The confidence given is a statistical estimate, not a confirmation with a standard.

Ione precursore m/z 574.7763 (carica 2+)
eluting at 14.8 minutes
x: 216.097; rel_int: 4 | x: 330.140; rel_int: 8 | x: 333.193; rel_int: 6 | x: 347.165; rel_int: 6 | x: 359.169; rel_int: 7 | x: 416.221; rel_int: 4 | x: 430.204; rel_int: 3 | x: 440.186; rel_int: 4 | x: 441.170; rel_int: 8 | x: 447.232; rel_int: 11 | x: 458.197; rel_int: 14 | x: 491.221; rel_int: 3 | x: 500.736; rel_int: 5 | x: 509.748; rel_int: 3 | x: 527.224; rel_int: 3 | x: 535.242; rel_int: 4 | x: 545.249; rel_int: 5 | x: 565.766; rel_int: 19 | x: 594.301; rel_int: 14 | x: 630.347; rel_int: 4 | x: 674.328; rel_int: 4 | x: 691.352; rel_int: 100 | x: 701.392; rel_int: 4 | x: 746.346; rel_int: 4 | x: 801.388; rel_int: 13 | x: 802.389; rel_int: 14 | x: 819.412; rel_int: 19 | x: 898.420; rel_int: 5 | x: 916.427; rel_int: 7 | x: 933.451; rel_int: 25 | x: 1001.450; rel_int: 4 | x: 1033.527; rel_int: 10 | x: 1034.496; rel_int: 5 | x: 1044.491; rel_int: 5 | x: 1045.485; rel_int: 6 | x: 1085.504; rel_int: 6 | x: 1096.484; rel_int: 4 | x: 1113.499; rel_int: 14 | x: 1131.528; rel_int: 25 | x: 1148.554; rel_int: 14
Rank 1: NTNQPFNWK (prob. 0.99)
Modifications: none | Theoretical neutral mass: 1147.5411 Da | Precursor mass error: -2.6 ppm | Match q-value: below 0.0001 | From protein: Terpene cyclase/mutase family protein (Amuc_1124, B2UR65) | Position in protein: 402-410 | Taxon: Akkermansia muciniphila
Annotated peaks:
691.352 → y5
933.451 → y7
819.412 → y6
565.766 → p-H2O++
458.197 → b4
594.301 → y4
802.389 → y6-NH3
447.232 → y3
330.140 → b3
441.170 → b4-NH3
359.169 → internal-PFN
916.427 → y7-NH3
333.193 → y2
1034.496 → y8
545.249 → internal-PFNW
674.328 → y5-NH3
216.097 → b2
440.186 → b4-H2O
430.204 → y3-NH3

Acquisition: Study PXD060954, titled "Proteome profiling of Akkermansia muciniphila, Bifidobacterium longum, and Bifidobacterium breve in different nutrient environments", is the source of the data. The origin of the sample is Akkermansia muciniphila ATCC BAA-835. The protease used was trypsin. For these measurements the instrument was timsTOF Pro.